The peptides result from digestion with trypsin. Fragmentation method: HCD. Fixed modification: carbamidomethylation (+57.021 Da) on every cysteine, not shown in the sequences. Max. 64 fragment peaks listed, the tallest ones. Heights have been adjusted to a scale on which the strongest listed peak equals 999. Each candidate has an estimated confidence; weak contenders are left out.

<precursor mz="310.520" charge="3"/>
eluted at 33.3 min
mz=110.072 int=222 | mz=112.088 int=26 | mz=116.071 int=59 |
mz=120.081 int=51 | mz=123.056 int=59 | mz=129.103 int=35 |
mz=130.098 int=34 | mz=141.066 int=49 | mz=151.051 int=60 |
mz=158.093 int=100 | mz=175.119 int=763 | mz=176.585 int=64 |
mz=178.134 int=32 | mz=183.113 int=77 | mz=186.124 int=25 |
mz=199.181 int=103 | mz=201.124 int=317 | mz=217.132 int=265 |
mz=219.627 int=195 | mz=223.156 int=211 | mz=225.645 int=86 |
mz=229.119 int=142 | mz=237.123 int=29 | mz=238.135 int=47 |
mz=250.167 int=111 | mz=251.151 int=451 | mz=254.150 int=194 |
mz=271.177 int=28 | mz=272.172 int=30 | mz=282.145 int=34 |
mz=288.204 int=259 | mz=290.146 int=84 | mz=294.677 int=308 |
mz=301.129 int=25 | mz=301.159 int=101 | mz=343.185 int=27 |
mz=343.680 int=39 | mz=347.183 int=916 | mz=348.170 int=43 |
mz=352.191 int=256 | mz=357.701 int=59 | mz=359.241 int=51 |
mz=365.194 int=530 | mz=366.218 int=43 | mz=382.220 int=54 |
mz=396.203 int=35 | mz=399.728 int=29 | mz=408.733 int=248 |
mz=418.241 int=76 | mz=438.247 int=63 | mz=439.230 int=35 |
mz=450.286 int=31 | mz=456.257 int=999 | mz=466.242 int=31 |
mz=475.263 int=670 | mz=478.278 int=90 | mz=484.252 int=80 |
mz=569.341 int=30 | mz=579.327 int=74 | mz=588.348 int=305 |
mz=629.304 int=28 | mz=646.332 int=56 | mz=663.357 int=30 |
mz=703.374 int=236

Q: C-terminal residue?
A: R, arginine.

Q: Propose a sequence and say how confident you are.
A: LLDLGKN[Deamidated]R, 99%

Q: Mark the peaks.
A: 175.119 is y1, 290.146 is y2, 418.241 is y3, 475.263 is y4, 238.135 is y4 2+, 588.348 is y5, 294.677 is y5 2+, 703.374 is y6, 352.191 is y6 2+, 408.733 is y7 2+, 158.093 is y1-NH3, 343.185 is y6-H2O 2+, 343.680 is y6-NH3 2+, 399.728 is y7-H2O 2+, 199.181 is a2, 112.088 is immonium R-NH3